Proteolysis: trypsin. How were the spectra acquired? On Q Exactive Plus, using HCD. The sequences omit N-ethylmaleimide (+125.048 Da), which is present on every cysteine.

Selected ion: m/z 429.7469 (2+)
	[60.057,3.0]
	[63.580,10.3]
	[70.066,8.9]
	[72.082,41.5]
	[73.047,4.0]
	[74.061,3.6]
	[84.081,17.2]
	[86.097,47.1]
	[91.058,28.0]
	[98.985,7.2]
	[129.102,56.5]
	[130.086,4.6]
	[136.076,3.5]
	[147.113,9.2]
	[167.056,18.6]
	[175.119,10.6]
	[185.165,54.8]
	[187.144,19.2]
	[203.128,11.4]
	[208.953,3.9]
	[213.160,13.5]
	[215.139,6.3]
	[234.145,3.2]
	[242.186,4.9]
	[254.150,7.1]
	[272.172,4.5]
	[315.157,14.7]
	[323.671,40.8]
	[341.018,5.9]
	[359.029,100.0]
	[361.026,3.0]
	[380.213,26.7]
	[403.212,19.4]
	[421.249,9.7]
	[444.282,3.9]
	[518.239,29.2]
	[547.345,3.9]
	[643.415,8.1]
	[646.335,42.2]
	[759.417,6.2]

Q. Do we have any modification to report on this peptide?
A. None.

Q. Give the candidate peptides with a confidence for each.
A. VLKDMPR
Confidence in the match: 0.99

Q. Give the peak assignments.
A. a2 (185.165), immonium L/I (86.097), y5 (646.335), immonium V (72.082), y5 2+ (323.671), y4 (518.239), y6 2+ (380.213), y3 (403.212), immonium K-NH3 (84.081), y5-NH3 2+ (315.157), b2 (213.160), y1 (175.119), immonium P (70.066), y6 (759.417), int LK (242.186), y2 (272.172)

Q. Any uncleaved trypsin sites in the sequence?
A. Number missed: 1, directly after K3.